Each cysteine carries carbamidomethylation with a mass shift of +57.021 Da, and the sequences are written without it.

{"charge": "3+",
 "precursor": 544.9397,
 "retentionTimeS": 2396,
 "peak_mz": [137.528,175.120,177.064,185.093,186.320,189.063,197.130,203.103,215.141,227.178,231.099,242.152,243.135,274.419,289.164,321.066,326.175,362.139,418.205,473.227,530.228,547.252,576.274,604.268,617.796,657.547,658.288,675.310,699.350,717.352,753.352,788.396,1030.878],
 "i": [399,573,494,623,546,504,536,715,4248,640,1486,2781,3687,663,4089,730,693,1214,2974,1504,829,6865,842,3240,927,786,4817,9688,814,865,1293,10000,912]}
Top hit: LETEMLQLQEENR
Est. probability: 0.99
Modified residues: none | Share of listed intensity explained: 86% | Cleavages seen: 10 of 12 | Protein match: Kinesin-like protein KIF12 (KIF12, Q96FN5) | Residues: 378-390 | Residues whose order the peaks leave open: L1-E2, T3-E4
Interpreted peaks:
m/z 175.120: y(1)
m/z 203.103: int ET-CO
m/z 215.141: a(2)
m/z 231.099: int ET
m/z 242.152: int LQ
m/z 243.135: b(2)
m/z 289.164: y(2)
m/z 326.175: b(3)-H2O
m/z 362.139: int TEM
m/z 418.205: y(3)
m/z 473.227: b(4)
m/z 530.228: y(4)-NH3
m/z 547.252: y(4)
m/z 576.274: a(5)
m/z 604.268: b(5)
m/z 658.288: y(5)-NH3
m/z 675.310: y(5)
m/z 717.352: b(6)
m/z 788.396: y(6)

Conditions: The sample comes from Homo sapiens. Peptides were produced with trypsin as the protease. The peptide ions were fragmented by HCD.